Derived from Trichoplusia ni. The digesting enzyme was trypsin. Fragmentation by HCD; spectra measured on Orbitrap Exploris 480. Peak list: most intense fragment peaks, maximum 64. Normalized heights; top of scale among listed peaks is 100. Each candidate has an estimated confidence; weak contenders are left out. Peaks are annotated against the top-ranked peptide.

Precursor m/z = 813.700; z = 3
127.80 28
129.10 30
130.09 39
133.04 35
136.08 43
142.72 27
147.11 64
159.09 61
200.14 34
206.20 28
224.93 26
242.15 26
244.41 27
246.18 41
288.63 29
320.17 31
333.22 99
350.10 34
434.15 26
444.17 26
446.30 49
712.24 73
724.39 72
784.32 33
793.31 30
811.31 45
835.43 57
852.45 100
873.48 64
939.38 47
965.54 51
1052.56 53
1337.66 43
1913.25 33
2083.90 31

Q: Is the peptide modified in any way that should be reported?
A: Yes. On the peptide: carbamidomethylation on C3 and oxidation on M11.

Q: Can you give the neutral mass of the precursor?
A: Neutral mass = 3 × (m/z − 1.00728) = 2438.078 Da.

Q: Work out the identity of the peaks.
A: 129.10 = y1-H2O | 130.09 = y1-NH3 | 133.04 = imm(C(cam)) | 136.08 = imm(Y) | 147.11 = y1 | 159.09 = imm(W) | 246.18 = y2 | 333.22 = y3 | 350.10 = internal SDM(ox) | 434.15 = b3 | 446.30 = y4 | 712.24 = b5 | 724.39 = y6 | 793.31 = b6-H2O | 811.31 = b6 | 835.43 = y7-NH3 | 852.45 = y7 | 939.38 = b7 | 965.54 = y8 | 1052.56 = y9 | 1337.66 = y12-CH4SO

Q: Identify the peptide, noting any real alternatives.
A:
1. WSC(cam)YDVQVSDM(ox)SLQDYISVK (prob. 99%)

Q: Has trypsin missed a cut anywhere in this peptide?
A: No site was missed.

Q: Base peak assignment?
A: Peak at m/z 852.45, assigned y7: the last 7 residues (QDYISVK), charge 1+.

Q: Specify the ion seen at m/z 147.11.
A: m/z 147.11: y1, the last residue (K), charge 1+.